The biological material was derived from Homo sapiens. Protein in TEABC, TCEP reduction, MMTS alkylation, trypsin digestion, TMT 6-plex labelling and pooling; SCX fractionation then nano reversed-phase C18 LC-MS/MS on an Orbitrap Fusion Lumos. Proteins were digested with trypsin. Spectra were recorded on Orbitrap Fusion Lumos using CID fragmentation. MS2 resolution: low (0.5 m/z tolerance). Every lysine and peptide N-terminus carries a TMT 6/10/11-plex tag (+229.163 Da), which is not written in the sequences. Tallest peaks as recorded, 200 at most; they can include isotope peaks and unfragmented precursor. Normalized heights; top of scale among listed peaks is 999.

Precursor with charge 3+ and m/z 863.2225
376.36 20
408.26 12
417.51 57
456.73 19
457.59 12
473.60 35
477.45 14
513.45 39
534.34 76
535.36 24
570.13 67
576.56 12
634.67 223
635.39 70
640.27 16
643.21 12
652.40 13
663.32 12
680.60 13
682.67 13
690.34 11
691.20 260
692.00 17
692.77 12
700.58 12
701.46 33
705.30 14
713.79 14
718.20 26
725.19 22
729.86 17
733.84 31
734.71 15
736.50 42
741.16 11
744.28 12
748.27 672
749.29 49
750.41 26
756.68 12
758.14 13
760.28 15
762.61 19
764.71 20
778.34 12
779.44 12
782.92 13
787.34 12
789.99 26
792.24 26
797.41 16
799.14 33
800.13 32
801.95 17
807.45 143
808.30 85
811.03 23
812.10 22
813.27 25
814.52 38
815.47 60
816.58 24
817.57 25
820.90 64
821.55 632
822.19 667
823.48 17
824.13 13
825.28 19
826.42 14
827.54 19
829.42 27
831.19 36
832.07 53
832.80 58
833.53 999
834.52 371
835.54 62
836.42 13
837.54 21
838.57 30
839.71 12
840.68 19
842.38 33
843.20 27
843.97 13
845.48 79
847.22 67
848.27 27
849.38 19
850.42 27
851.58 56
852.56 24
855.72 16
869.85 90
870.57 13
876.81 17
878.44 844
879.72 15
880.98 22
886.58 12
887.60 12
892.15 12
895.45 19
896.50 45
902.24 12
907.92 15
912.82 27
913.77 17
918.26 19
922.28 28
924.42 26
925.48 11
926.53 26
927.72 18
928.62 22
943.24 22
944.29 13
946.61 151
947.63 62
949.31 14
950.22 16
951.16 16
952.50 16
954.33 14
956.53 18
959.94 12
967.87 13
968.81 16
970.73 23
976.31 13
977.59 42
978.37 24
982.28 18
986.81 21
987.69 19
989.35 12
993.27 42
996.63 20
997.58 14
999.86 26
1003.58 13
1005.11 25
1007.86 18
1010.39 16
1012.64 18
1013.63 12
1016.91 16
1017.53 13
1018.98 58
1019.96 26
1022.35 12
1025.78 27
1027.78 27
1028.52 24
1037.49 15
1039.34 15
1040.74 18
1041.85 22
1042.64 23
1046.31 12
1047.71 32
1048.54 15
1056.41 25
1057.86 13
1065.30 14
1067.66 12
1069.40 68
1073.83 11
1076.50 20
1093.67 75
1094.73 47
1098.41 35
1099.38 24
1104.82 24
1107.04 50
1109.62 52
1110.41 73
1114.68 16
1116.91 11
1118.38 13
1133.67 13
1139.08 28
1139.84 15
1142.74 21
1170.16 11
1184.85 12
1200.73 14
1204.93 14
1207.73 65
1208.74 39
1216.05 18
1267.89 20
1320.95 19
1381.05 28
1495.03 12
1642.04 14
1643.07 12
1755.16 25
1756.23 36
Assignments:
376.36 y1+ +K
534.34 y3+ +GT
635.39 y4+ +T
736.50 y5+ +T
833.53 y6+ +P
946.61 y7+ +L
1093.67 y8+ +F
1207.73 y9+ +N
838.57 y13++
912.82 b4+
1025.78 b5+ +L
1267.89 b7+ +LE
634.67 b7++
1381.05 b8+ +L
691.20 b8++
748.27 b9++ +N
821.55 b10++ +F
1755.16 b11+ +L
878.44 b11++
1027.78 b14++ +PTT
815.47 y6-H2O+
928.62 y7-H2O+
869.85 b11-NH3++
535.36 y3+ iso1
834.52 y6+ iso1
913.77 b4+ iso1
947.63 y7+ iso1
1094.73 y8+ iso1
1208.74 y9+ iso1
Candidates, best first:
* LKLVLLELNFLPTTGTK: 99%
Chemical formula: C114[13C]12H214N23[15N]3O30
Calculated monoisotopic mass: 2586.6333 Da
Explained intensity: 52%
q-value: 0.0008
From protein: 26S proteasome non-ATPase regulatory subunit 8 (PSMD8, P48556)
Taxon: Homo sapiens
Observed mass: 2586.646 Da